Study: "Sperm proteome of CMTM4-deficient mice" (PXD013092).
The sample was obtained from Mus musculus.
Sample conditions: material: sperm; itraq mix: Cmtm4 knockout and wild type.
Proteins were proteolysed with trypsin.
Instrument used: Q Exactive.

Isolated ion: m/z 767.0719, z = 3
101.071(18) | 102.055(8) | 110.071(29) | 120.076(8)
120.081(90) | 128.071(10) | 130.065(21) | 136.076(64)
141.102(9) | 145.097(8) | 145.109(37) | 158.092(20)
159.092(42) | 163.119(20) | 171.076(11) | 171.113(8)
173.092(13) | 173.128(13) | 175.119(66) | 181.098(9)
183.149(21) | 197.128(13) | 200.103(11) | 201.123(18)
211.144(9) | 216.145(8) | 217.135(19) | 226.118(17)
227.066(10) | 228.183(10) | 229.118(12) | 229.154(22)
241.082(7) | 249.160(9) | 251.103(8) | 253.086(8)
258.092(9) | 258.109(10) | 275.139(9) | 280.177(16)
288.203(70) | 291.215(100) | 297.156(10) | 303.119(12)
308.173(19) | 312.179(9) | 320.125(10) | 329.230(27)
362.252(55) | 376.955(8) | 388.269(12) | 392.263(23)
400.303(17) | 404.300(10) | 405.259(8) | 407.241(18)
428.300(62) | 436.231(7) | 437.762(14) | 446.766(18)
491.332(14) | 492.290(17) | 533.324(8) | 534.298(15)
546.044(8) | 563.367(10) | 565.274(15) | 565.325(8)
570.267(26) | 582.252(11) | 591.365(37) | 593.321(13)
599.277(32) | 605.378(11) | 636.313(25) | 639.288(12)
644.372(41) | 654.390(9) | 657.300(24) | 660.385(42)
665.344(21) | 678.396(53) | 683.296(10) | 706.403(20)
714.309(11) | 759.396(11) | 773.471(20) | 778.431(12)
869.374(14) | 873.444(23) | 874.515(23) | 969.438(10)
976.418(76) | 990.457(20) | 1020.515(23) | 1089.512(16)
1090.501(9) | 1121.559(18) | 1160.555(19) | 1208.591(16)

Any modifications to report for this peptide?
Yes, namely an iTRAQ 4-plex tag on the N-terminus.

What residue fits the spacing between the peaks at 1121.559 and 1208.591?
The interval measures 87.032 and matches serine (S), residue mass 87.032.

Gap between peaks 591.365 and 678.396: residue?
The step is 87.031; serine (S) has residue mass 87.032 and matches it.

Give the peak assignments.
120.081 imm. F, 288.203 y2, 175.119 y1, 136.076 imm. Y, 428.300 b3, 678.396 b5, 660.385 b5-H2O, 644.372 y5, 591.365 b4, 145.109 cleaved tag, 329.230 b2, 1020.515 y8, 874.515 b7-H2O, 873.444 y7, 158.092 y1-NH3, 773.471 b6-H2O, 101.071 imm. Q, 1121.559 y9, 400.303 a3, 1208.591 y10, 759.396 y6, 563.367 a4, 216.145 b1

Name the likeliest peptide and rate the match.
(+144.10)-ALVYSITAQSTFNDLQDLR
Match confidence: 0.99
Alternatives: n/a

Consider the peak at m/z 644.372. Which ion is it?
m/z 644.372 is y5: the last 5 residues (LQDLR), charge 1+.